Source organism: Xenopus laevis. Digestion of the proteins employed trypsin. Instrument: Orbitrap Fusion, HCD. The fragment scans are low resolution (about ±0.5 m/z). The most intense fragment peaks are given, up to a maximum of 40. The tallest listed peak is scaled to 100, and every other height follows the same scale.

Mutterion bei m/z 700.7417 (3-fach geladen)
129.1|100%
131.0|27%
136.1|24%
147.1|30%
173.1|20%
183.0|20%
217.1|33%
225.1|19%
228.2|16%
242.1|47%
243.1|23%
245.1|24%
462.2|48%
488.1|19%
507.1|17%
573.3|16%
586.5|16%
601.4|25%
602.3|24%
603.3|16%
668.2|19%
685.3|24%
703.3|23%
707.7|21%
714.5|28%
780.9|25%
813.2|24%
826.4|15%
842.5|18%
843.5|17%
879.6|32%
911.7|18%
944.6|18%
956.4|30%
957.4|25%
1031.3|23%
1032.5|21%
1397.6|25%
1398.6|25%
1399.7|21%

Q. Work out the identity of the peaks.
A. 129.1 = y1-H2O, 147.1 = y1, 225.1 = b2-NH3, 228.2 = y2-H2O, 242.1 = b2, 245.1 = y4^2, 488.1 = b9^2 or y4, 573.3 = b11^2, 601.4 = y5, 703.3 = b6, 714.5 = y6, 813.2 = y15^2, 842.5 = y7, 956.4 = y8

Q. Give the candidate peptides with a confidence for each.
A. LQSFKVPSSGINQILELVK (confidence 99%)

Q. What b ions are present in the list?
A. b2, b6 and b11.

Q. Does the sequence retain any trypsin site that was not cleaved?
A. Yes: after K5 (1 in all).

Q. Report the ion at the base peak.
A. It is y1-H2O at m/z 129.1: the last residue (K), charge 1+ after loss of water.